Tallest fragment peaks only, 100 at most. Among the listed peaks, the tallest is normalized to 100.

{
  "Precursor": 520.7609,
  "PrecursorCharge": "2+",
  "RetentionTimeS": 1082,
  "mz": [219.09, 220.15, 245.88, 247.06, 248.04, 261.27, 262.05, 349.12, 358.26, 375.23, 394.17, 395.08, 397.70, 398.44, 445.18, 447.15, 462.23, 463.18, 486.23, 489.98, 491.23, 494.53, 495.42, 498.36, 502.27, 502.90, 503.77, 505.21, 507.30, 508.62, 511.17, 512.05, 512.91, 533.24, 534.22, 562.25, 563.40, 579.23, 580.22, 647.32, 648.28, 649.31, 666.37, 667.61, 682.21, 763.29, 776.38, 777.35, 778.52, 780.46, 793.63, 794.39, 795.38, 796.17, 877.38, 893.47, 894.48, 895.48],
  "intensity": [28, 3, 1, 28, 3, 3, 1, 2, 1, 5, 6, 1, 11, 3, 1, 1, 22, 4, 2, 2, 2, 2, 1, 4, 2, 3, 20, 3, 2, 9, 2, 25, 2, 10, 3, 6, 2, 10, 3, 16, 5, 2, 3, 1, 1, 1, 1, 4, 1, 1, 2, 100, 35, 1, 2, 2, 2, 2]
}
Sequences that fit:
  FVFNASNNK (high)
PTMs: none
Theoretical neutral mass: 1039.5087 Da
Precursor error: -1.4 ppm
Intensity explained: 77%
Source protein: Hemolysin (hlyA, P09545)
Location: 281-289
Observed mass: 1039.507 Da
Residues the ladder does not order: F1-V2, N8-K9
Assigned peaks: y2 at 261.27, y3 at 375.23, y4 at 462.23, y5 at 533.24, y6 at 647.32, y7 at 794.39, y7^2 at 397.70, b2 at 247.06, b3 at 394.17, b5 at 579.23, b6 at 666.37, y7-NH3 at 777.35, b5-NH3 at 562.25, a2 at 219.09, precursor-H2O^2 at 512.05, b3 M+1 at 395.08, y4 M+1 at 463.18, y5 M+1 at 534.22, b5-NH3 M+1 at 563.40, b5 M+1 at 580.22, y7-NH3 M+1 at 778.52, y7 M+1 at 795.38

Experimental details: The specimen is from Vibrio cholerae. The sample: strain: N16961 (El Tor O1); material: culture supernatant; genotype: wild type; medium: LB broth; fraction: gel segment 10. Enzymatic digestion was performed using trypsin. Spectrometer: LTQ Orbitrap Velos. Fragment masses are of low resolution, good to about 0.5 m/z.